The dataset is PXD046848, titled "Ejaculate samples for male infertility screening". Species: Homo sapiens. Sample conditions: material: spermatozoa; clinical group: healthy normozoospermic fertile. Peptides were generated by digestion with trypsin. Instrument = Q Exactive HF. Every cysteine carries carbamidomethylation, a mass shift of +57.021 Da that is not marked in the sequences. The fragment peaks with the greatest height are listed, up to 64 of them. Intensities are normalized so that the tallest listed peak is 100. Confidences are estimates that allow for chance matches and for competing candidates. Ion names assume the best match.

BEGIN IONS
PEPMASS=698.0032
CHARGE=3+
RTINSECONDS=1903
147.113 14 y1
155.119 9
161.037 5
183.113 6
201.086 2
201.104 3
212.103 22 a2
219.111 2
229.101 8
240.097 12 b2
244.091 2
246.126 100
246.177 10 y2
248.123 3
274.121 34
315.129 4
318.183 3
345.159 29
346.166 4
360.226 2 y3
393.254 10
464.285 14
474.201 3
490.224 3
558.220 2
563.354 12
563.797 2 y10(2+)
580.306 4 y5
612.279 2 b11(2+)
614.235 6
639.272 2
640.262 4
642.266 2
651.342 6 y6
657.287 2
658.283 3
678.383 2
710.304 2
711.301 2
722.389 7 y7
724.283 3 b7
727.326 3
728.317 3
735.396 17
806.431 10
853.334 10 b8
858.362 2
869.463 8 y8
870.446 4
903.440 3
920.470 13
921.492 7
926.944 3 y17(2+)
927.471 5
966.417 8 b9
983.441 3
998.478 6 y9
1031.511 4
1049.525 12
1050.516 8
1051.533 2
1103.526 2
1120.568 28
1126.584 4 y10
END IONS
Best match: QE[-18.0106]PGSNEEIKEFAAGYNVK
Assignment confidence: low, 45%
Runners-up: QEPGSNEE[-18.0106]IKEFAAGYNVK (very low, 20%); QEPGSNE[-18.0106]EIKEFAAGYNVK (very low, 15%); QEPGS[-18.0106]NEEIKEFAAGYNVK (very low, 10%)
The doubt is over which residue is modified.
Taxon: Homo sapiens